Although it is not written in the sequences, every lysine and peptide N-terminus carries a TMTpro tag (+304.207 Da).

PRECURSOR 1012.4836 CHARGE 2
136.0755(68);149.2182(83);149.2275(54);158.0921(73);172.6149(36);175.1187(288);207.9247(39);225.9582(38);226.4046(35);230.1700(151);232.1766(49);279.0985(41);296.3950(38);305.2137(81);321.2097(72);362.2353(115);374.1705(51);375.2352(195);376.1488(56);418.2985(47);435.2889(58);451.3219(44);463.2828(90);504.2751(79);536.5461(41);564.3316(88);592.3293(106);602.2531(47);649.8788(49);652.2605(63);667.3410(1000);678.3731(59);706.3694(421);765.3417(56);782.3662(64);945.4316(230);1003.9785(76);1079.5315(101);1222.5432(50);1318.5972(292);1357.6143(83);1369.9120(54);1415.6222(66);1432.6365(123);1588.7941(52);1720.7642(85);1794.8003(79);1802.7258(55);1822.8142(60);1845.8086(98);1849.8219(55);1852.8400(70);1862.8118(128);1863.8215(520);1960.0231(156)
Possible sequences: {"GTENPFEYDYETVR": "99%"}
Formula: C84[13C]7H131N19[15N]2O31 | Matched intensity: 63% | Protein's organism: Mus musculus | Observed mass: 2022.953 Da
Explained peaks:
136.0755(68) (immonium Y);149.2182(83) (?);149.2275(54) (?);158.0921(73) (y1-NH3);172.6149(36) (?);175.1187(288) (y1);207.9247(39) (?);225.9582(38) (?);226.4046(35) (?);230.1700(151) (?);232.1766(49) (?);279.0985(41) (int. YD);296.3950(38) (?);305.2137(81) (cleaved tag);321.2097(72) (?);362.2353(115) (b1);374.1705(51) (int. PFE);375.2352(195) (y3);376.1488(56) (?);418.2985(47) (?);435.2889(58) (a2);451.3219(44) (?);463.2828(90) (b2);504.2751(79) (y4);536.5461(41) (?);564.3316(88) (a3);592.3293(106) (b3);602.2531(47) (?);649.8788(49) (?);652.2605(63) (int. PFEYD);667.3410(1000) (y5);678.3731(59) (a4);706.3694(421) (b4);765.3417(56) (y6-NH3);782.3662(64) (y6);945.4316(230) (y7);1003.9785(76) (parent-NH3 2+);1079.5315(101) (b7);1222.5432(50) (?);1318.5972(292) (y10);1357.6143(83) (b9);1369.9120(54) (?);1415.6222(66) (y11-NH3);1432.6365(123) (y11);1588.7941(52) (?);1720.7642(85) (?);1794.8003(79) (?);1802.7258(55) (?);1822.8142(60) (?);1845.8086(98) (?);1849.8219(55) (?);1852.8400(70) (?);1862.8118(128) (?);1863.8215(520) (?);1960.0231(156) (?)

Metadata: Taxon: Mus musculus. Sample details: strain: C57BL/6J; genotype: wild type; mixed in run: ages 6, 15, 24 and 30 months. Digestion of the proteins employed trypsin. Instrument = Orbitrap Fusion Lumos.